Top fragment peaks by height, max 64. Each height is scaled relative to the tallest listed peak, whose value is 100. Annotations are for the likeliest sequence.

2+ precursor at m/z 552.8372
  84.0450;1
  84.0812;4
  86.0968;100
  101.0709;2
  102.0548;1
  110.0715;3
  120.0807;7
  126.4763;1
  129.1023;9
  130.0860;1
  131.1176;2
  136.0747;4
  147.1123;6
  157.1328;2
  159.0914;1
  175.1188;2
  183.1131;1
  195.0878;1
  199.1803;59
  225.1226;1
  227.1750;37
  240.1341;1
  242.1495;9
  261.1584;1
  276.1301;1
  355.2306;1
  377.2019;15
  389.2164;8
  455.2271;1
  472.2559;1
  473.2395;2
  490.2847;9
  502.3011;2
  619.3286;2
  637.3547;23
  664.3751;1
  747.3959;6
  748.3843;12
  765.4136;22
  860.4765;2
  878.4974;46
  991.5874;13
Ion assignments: 147.1123 is y1 | 377.2019 is y3 | 490.2847 is y4 | 637.3547 is y5 | 765.4136 is y6 | 878.4974 is y7 | 991.5874 is y8 | 227.1750 is b2 | 129.1023 is y1-H2O | 130.0860 is y1-NH3 | 747.3959 is y6-H2O | 748.3843 is y6-NH3 | 199.1803 is a2 | 242.1495 is int IQ | 261.1584 is int FL | 355.2306 is int LIQ | 389.2164 is int IQF | 502.3011 is int LIQF | 84.0450 is imm E-H2O | 84.0812 is imm K-NH3 | 86.0968 is imm L/I | 101.0709 is imm Q | 102.0548 is imm E | 120.0807 is imm F
Top hit: ILIQFLTEK 99%
Molecular formula: C53H89N11O14
Calculated mass: 1103.6590 Da
Precursor error: +0.7 ppm
Intensity explained: 93%
Backbone bonds with an ion: 7 of 8
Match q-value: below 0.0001
From protein: U4/U6 snRNA-associated-splicing factor PRP24 (SMACR_05857, A0A8S8ZFR6)
Position in protein: 402-410
Organism: Sordaria macrospora
Order not fixed by the main ion series: T7-E8

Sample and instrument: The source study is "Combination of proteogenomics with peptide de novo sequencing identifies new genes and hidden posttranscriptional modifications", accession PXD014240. The sample was taken from Sordaria macrospora. Experimental condition: strain: R19027 (wild type); genotype: wild type; genome: PRJNA391581; material: mycelium; time: 7 days; medium: BMM liquid medium; method: trypsin digestion, pH 8. The protein sample was treated with trypsin for digestion.